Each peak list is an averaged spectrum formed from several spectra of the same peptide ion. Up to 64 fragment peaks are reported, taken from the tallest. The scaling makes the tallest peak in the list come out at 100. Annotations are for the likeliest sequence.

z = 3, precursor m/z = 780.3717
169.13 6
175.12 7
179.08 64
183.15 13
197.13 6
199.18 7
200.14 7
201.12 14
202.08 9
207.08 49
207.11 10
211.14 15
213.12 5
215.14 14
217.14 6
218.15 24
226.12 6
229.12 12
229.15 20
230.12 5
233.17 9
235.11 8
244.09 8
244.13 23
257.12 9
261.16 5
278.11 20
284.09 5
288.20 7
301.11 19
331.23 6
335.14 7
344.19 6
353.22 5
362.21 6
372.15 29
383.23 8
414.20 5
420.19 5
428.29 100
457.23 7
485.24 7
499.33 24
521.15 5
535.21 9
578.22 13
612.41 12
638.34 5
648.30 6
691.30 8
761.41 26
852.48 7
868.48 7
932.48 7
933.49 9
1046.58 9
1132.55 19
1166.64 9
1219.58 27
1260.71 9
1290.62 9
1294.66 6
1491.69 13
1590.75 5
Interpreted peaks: 200.14 (y2-H2O+), 201.12 (y2-NH3+), 207.11 (a2+), 218.15 (y2+), 235.11 (b2+), 257.12 (int. AGQ), 301.11 (int. GQD), 331.23 (y3+), 353.22 (int. APLA), 372.15 (int. AGQD), 414.20 (int. GQDI), 420.19 (b4+), 428.29 (y4+), 499.33 (y5+), 535.21 (b5+), 612.41 (y6+), 648.30 (b6+)
Candidate: YAGQDIVSNASC[+57.0215]TTNC[+42.0106]LAPLAK
P(correct): 0.90
Modified residues: carbamidomethylation on C12 and acetylation on C16 | Formula: C98H159N27O35S2 | Explained intensity: 34% | Backbone bonds with an ion: 9 of 21 | Protein: Glyceraldehyde-3-phosphate dehydrogenase A (gapA, P0A9B2) | Order taken from the database: Y1-A2, G3-Q4, V7-C16, A21-K22

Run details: The biological material was derived from Escherichia coli. Fragmentation | HCD.